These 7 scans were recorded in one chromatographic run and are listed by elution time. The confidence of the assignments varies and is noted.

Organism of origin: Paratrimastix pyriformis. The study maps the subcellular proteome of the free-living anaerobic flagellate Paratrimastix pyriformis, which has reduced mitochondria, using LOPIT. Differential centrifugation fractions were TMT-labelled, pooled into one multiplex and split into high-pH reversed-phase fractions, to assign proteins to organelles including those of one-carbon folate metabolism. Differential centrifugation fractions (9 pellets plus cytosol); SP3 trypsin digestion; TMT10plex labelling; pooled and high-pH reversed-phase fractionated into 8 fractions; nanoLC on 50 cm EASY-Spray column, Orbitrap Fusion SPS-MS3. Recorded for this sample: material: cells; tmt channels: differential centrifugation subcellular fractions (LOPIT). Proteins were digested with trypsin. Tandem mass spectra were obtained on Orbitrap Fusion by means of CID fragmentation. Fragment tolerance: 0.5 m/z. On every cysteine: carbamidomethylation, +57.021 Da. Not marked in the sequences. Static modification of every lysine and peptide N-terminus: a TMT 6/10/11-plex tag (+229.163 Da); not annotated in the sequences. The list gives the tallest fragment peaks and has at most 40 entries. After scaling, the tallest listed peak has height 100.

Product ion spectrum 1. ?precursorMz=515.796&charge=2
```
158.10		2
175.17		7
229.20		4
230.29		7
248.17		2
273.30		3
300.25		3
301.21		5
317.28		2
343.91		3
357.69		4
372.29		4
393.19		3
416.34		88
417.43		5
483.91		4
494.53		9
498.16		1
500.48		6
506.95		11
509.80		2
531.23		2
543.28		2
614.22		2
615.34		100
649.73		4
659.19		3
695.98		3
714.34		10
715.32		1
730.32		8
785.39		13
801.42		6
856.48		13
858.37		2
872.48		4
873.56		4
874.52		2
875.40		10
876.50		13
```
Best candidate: AAQDVAAR
Confidence: confident
Elemental formula: C40[13C]4H76N13[15N]O14
Theoretical neutral mass: 1029.5770 Da
Matched intensity: 77%
Cleavage: one end was not made by the enzyme
Annotation: 175.17 [y1], 317.28 [y3], 416.34 [y4], 659.19 [y6], 730.32 [y7], 301.21 [b1], 372.29 [b2], 500.48 [b3], 615.34 [b4], 714.34 [b5], 785.39 [b6], 856.48 [b7], 229.20 [y2-NH3], 300.25 [y3-NH3], 273.30 [a1], 506.95 [p-H2O^2+], 417.43 [y4 iso1], 715.32 [b5 iso1]

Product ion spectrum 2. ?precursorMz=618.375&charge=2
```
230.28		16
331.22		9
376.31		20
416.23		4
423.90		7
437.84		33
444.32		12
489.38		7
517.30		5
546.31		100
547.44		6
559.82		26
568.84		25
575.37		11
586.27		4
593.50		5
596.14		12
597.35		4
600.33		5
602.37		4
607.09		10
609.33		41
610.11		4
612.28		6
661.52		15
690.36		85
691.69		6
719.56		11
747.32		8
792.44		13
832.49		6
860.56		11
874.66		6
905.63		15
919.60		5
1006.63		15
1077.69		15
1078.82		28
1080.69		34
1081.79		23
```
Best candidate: TLMDGIK
Confidence: confident
Elemental formula: C49[13C]8H100N10[15N]2O15S
Theoretical neutral mass: 1234.7361 Da
Matched intensity: 53%
Cleavage: one end was not made by the enzyme
Annotation: 376.31 [y1], 489.38 [y2], 546.31 [y3], 661.52 [y4], 792.44 [y5], 905.63 [y6], 331.22 [b1], 444.32 [b2], 575.37 [b3], 690.36 [b4], 747.32 [b5], 860.56 [b6], 416.23 [a2], 832.49 [a6], 609.33 [p-H2O^2+]

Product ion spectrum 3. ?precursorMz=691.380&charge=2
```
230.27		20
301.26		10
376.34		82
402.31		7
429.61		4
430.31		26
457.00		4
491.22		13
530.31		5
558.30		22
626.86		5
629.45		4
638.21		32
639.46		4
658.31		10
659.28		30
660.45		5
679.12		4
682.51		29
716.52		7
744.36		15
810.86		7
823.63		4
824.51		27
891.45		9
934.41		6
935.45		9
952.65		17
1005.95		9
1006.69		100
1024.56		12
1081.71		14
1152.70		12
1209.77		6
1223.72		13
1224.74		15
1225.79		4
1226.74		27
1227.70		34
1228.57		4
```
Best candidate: AQ[+0.9840]QWFDK
Confidence: confident
Elemental formula: C59[13C]8H98N12[15N]2O17
Theoretical neutral mass: 1380.7443 Da
Matched intensity: 64%
Annotation: 376.34 [y1], 491.22 [y2], 638.21 [y3], 824.51 [y4], 952.65 [y5], 1081.71 [y6], 301.26 [b1], 430.31 [b2], 558.30 [b3], 744.36 [b4], 891.45 [b5], 1006.69 [b6], 934.41 [y5-H2O], 935.45 [y5-NH3], 402.31 [a2], 530.31 [a3], 716.52 [a4], 682.51 [p-H2O^2+]

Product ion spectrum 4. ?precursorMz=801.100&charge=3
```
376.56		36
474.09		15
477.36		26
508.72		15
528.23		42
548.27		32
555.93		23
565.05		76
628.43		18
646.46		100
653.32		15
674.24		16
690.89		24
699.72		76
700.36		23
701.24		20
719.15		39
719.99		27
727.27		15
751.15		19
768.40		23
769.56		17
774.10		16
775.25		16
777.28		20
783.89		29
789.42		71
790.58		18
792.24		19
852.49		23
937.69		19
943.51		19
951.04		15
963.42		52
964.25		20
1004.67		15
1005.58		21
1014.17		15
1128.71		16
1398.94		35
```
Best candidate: NAIPGGIYLYFGENN[+0.9840]ATK
Confidence: leaning
Next best: NAIPGGIYLYFGEN[+0.9840]NATK (doubtful)
Annotation for the leading candidate: 477.36 [y2], 548.27 [y3], 777.28 [y5], 963.42 [y7], 937.69 [y15^2+], 528.23 [b3], 852.49 [b7], 1128.71 [b9], 565.05 [b9^2+], 646.46 [b10^2+], 628.43 [y9-H2O^2+], 1004.67 [b17-H2O^2+], 555.93 [b9-H2O^2+ or y8^2+], 964.25 [y7 iso1]

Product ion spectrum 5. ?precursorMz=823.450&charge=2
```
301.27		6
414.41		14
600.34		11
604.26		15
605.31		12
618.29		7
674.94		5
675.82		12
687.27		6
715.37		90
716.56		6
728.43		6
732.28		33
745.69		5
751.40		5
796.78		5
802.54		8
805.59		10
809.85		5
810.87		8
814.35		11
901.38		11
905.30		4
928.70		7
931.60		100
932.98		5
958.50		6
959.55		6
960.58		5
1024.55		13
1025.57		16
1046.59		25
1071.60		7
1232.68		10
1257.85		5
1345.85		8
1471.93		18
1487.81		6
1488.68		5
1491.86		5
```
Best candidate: ALWN[+0.9840]SVGLWVDR
Confidence: confident
Elemental formula: C74[13C]4H117N18[15N]O20
Theoretical neutral mass: 1644.8827 Da
Matched intensity: 65%
Annotation: 745.69 [y6], 931.60 [y8], 1046.59 [y9], 1232.68 [y10], 1345.85 [y11], 301.27 [b1], 414.41 [b2], 600.34 [b3], 715.37 [b4], 802.54 [b5], 901.38 [b6], 958.50 [b7], 1071.60 [b8], 1257.85 [b9], 1471.93 [b11], 728.43 [y6-NH3], 687.27 [a4], 814.35 [p-H2O^2+], 716.56 [b4 iso1]

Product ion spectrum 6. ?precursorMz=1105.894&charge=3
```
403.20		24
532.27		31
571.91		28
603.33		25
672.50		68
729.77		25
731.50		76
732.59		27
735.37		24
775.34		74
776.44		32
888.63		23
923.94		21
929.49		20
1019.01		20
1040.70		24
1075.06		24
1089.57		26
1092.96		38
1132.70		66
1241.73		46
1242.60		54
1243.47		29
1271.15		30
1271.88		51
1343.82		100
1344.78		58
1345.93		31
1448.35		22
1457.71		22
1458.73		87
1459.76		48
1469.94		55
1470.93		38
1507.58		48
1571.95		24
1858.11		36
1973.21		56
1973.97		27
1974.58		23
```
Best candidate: ITTGQ[+0.9840]PSNLVEVDCLDPNPFITAAEVER
Confidence: leaning
Annotation: 403.20 [y3], 532.27 [y4], 603.33 [y5], 775.34 [y7], 888.63 [y8], 1132.70 [y10], 1343.82 [y12], 672.50 [y12^2+], 1458.73 [y13], 729.77 [y13^2+], 1571.95 [y14], 923.94 [y16^2+], 731.50 [b5], 571.91 [b9^2+], 1241.73 [b10], 1469.94 [b12], 1858.11 [b15], 929.49 [b15^2+], 1973.21 [b16], 1092.96 [b18^2+], 1271.15 [b21^2+], 1457.71 [b25^2+], 1448.35 [b25-H2O^2+], 732.59 [b5 iso1], 776.44 [y7 iso1], 1344.78 [y12 iso1], 1459.76 [y13 iso1], 1470.93 [b12 iso1]

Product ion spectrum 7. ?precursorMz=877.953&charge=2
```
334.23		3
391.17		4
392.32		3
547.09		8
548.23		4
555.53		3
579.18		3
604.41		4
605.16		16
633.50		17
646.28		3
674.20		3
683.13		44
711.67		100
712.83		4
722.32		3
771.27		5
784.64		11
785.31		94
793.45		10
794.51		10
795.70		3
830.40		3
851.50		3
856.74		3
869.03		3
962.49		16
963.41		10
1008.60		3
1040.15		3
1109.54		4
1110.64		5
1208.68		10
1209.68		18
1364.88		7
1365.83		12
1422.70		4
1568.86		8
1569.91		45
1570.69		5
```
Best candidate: DQGFDAVFVGVGFPA
Confidence: fairly confident
Elemental formula: C80[13C]4H120N17[15N]O23
Theoretical neutral mass: 1753.8878 Da
Matched intensity: 15%
Cleavage: one end was not made by the enzyme
Annotation: 334.23 [y3], 391.17 [y4], 547.09 [y6], 646.28 [y7], 793.45 [y8], 962.49 [b7], 1109.54 [b8], 1208.68 [b9], 1364.88 [b11], 1568.86 [b13], 869.03 [p-H2O^2+]